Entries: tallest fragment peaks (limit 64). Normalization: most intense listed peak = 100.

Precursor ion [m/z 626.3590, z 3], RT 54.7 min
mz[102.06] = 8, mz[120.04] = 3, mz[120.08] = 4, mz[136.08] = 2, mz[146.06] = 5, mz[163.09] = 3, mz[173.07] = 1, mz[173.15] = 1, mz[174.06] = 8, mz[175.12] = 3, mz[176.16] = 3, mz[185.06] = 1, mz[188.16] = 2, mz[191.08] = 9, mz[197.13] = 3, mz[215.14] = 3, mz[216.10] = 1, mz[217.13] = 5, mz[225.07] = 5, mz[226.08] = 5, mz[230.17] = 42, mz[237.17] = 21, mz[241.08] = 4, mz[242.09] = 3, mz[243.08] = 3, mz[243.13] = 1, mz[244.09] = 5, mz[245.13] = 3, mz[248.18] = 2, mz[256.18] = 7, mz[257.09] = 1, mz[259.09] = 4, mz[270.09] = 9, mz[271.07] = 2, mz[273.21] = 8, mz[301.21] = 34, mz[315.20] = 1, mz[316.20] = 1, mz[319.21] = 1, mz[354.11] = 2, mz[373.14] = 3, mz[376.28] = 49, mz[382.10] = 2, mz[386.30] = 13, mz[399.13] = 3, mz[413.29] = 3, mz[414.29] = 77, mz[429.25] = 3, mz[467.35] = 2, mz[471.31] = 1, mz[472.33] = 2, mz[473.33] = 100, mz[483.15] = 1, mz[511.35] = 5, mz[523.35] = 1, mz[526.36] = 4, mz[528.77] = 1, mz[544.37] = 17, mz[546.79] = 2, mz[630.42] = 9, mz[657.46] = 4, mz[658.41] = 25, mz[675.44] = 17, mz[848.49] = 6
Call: [TMT6plex]-ALPFW[Trp->Kynurenin]NEEIAPK[TMT6plex], probability 90%
Chemical formula: C83[13C]8H139N17[15N]2O23; Monoisotopic mass: 1876.0500 Da; Error: +2.7 ppm; Share of listed intensity explained: 79%; Source protein: Phosphoglycerate mutase 2 (Pgam2, O70250); Protein's organism: Mus musculus; Order not shown by the fragments: N6-E8
Fragment matches:
102.06  immonium E
120.08  immonium F
215.14  internal EI-CO
216.10  internal NE-CO
217.13  internal PF-CO
226.08  internal NE-H2O
230.17  intact tag
237.17  y2²⁺
241.08  internal EE-H2O
243.13  internal EI
244.09  internal NE
245.13  internal PF
259.09  internal EE
273.21  a1
301.21  b1
373.14  internal NEE
376.28  y1
386.30  a2
414.29  b2
473.33  y2
511.35  b3
526.36  y3-H2O
544.37  y3
630.42  a4
657.46  y4
658.41  b4
848.49  b5

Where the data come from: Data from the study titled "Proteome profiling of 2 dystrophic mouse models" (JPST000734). Organism: Mus musculus. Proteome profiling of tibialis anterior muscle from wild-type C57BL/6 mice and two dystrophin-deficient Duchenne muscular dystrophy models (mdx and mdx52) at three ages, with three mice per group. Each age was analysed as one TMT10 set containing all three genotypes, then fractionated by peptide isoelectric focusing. Sample conditions: strain: C57BL/6 background; material: tibialis anterior muscle; health: mixed: healthy and Duchenne muscular dystrophy models; time: 80 weeks of age; multiplexed genotypes: wild type, mdx, mdx52 (3 mice each); fraction: IEF fraction 60. Digestion protease: trypsin. Spectra were acquired by HCD fragmentation; the instrument was Q Exactive.